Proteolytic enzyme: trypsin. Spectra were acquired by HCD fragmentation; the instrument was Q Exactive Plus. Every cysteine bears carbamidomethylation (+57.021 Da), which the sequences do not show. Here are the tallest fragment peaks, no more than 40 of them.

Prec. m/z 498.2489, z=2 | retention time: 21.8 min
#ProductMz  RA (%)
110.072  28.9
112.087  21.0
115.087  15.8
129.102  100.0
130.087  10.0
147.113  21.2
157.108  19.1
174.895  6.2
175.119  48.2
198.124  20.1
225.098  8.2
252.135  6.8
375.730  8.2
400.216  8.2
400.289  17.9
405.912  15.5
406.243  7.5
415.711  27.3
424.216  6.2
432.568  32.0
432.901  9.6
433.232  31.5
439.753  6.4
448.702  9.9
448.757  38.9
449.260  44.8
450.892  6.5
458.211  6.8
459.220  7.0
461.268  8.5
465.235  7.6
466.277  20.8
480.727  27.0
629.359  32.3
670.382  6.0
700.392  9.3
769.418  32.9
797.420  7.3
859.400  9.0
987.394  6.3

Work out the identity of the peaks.
147.11 = y1+ +K, 461.27 = y5+, 629.36 = y7+ +PA, 700.39 = y8+ +A, 129.10 = y1-H2O+, 130.09 = y1-NH3+, 769.42 = y9-H3PO4+, 198.12 = b2-H3PO4+, 449.26 = prec-H3PO4++

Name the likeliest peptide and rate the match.
KS(+79.97)APATGGVK [very high, 99%]

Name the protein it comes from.
Histone H3.1 (H3C1, P68431), residues 28 to 37 (other genes whose proteins hold it: 3).

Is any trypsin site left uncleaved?
1, namely after K1.